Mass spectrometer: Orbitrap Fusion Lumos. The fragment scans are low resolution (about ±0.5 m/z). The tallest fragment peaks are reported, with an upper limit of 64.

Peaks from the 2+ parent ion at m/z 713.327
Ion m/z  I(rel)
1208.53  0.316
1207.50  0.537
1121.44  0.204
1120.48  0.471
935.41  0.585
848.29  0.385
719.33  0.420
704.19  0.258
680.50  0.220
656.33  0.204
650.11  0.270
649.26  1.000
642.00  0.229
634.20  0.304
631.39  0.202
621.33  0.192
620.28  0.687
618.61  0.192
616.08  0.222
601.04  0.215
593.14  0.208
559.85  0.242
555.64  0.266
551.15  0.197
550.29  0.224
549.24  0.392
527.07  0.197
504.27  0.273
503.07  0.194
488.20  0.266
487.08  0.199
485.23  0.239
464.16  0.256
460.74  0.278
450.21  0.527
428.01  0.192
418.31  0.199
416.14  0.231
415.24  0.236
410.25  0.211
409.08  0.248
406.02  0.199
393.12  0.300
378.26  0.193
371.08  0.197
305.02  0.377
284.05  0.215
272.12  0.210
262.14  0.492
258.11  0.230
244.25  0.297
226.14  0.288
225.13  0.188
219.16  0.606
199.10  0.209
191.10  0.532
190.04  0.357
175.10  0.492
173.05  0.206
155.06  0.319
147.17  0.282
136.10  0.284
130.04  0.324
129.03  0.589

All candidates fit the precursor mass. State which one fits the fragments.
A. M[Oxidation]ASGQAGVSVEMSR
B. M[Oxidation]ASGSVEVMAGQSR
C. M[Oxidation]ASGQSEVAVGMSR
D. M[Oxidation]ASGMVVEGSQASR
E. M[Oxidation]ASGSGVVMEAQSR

C; M[Oxidation]ASGQSEVAVGMSR.

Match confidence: 0.99
Matched peaks:
175.10 y1
191.10 a2
219.16 b2
262.14 y2
393.12 y3
450.21 y4
549.24 y5
620.28 y6
621.33 y6+i
704.19 prec-18^2
719.33 y7
848.29 y8
935.41 y9
1120.48 y11
1121.44 y11+i
1207.50 y12
1208.53 y12+i